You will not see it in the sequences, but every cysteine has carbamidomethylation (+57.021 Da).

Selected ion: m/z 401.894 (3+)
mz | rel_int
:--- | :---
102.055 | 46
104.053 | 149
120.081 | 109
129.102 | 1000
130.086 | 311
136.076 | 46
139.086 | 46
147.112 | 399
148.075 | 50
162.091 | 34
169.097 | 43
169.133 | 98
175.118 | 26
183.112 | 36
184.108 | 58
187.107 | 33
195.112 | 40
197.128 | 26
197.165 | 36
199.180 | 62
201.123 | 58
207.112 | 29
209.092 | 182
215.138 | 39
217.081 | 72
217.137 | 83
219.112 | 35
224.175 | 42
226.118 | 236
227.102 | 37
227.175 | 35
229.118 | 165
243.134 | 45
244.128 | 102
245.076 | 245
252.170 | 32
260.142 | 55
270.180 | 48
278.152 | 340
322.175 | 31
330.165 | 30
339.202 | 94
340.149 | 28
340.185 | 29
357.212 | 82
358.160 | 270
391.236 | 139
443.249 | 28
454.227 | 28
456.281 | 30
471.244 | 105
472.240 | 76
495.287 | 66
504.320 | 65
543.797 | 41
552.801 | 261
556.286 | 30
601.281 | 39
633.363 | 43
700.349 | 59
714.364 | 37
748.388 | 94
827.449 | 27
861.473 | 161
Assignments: 147.112 y1 +K, 278.152 y2 +M, 391.236 y3 +I, 504.320 y4 +L, 633.363 y5 +E, 748.388 y6 +D, 861.473 y7 +L, 495.287 y8^2 +K, 552.801 y9^2 +D, 456.281 b4, 700.349 b6 +DE, 129.102 y1-H2O, 130.086 y1-NH3, 260.142 y2-H2O, 543.797 y9-H2O^2, 187.107 a2, 340.149 int LDE-H2O, 357.212 int DKL, 358.160 int LDE, 471.244 int LDEL, 472.240 int DKLD, 102.055 E immonium, 104.053 M immonium
Call: VDKLDELIMK
Match confidence: 99%
Mods: none | Calculated mass: 1202.6581 Da | Cleavages seen: 9 of 9 | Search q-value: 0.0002 | Protein: Adenylosuccinate lyase (bma-adsl-1, A0A0I9N4H5) | Residues: 219-228 | Neutral mass: 1202.660 Da | Residues whose order the peaks leave open: none

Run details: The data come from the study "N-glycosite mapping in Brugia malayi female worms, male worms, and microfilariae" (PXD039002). The sample material stems from Brugia malayi. The sample: material: microfilariae; time: microfilariae; treatment: PNGase F deglycosylation in 18O water; extract: total tryptic peptides (no enrichment). The protease used was trypsin. These are HCD spectra acquired on Q Exactive.